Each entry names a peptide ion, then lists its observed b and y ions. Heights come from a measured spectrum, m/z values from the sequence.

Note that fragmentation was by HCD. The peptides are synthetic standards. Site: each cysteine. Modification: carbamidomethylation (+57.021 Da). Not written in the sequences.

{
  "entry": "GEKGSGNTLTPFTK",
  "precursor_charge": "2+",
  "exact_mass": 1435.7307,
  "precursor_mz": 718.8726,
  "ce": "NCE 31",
  "peakList": {"147.113": [10, "y1"], "187.071": [5, "b2"], "248.160": [30, "y2"], "315.166": [3, "b3"], "372.188": [10, "b4"], "395.229": [7, "y3"], "459.220": [8, "b5"], "473.235": [1, "b10^2+"], "492.282": [100, "y4"], "516.241": [2, "b6"], "593.329": [24, "y5"], "595.296": [1, "b12^2+"], "625.841": [59, "y12^2+"], "630.284": [3, "b7"], "690.362": [3, "y13^2+"], "706.413": [6, "y6"], "731.332": [3, "b8"], "807.461": [7, "y7"], "844.416": [6, "b9"], "921.504": [5, "y8"], "945.464": [20, "b10"], "978.525": [16, "y9"], "1065.557": [16, "y10"], "1122.579": [53, "y11"], "1189.585": [6, "b12"], "1250.674": [6, "y12"], "1290.632": [3, "b13"]}
}

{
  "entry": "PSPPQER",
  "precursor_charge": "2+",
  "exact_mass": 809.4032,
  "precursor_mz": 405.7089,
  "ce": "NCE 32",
  "peakList": {"175.119": [25, "y1"], "185.092": [25, "b2"], "265.140": [17, "y4^2+"], "313.666": [100, "y5^2+"], "432.220": [5, "y3"], "529.273": [68, "y4"], "626.326": [81, "y5"], "713.358": [37, "y6"]}
}

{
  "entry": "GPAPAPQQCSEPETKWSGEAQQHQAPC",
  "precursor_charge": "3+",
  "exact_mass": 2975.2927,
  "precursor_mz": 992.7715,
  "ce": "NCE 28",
  "peakList": {"155.081": [30, "b2"], "179.048": [14, "y1"], "226.119": [33, "b3"], "276.101": [100, "y2"], "323.171": [7, "b4"], "347.138": [14, "y3"], "394.208": [29, "b5"], "475.197": [3, "y4"], "612.256": [11, "y5"], "619.320": [3, "b7"], "740.314": [2, "y6"], "747.378": [2, "b8"], "763.844": [2, "y13^2+"], "789.865": [5, "b15^2+"], "814.368": [5, "y14^2+"], "868.373": [5, "y7"], "882.904": [3, "b16^2+"], "927.415": [11, "y16^2+"], "939.410": [9, "y8"], "991.937": [2, "y17^2+"], "994.441": [2, "b10"], "1054.971": [2, "b20^2+"], "1068.453": [1, "y9"], "1115.468": [5, "y19^2+"], "1119.000": [8, "b21^2+"], "1123.484": [17, "b11"], "1125.474": [14, "y10"], "1179.497": [4, "y20^2+"], "1212.506": [13, "y11"], "1243.527": [4, "y21^2+"], "1251.559": [3, "b23^2+"], "1292.053": [27, "y22^2+"], "1315.588": [5, "b24^2+"], "1327.572": [4, "y23^2+"], "1349.579": [2, "b13"], "1351.107": [8, "b25^2+"], "1376.098": [9, "y24^2+"], "1398.586": [10, "y12"], "1411.616": [4, "y25^2+"], "1450.627": [2, "b14"], "1578.722": [6, "b15"], "1853.823": [4, "y16"]}
}

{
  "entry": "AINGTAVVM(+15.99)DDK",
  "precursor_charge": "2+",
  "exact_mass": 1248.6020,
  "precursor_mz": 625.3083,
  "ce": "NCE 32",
  "peakList": {"147.113": [10, "y1"], "185.128": [84, "b2"], "262.140": [30, "y2"], "299.171": [19, "b3"], "356.193": [9, "b4"], "361.673": [2, "y6^2+"], "377.167": [24, "y3"], "397.192": [4, "y7^2+"], "447.715": [3, "y8^2+"], "457.241": [3, "b5"], "476.226": [2, "y9^2+"], "524.202": [55, "y4"], "528.278": [3, "b6"], "533.248": [1, "y10^2+"], "623.271": [96, "y5"], "627.346": [2, "b7"], "722.339": [74, "y6"], "793.376": [100, "y7"], "894.424": [35, "y8"], "951.445": [67, "y9"], "1065.488": [91, "y10"]}
}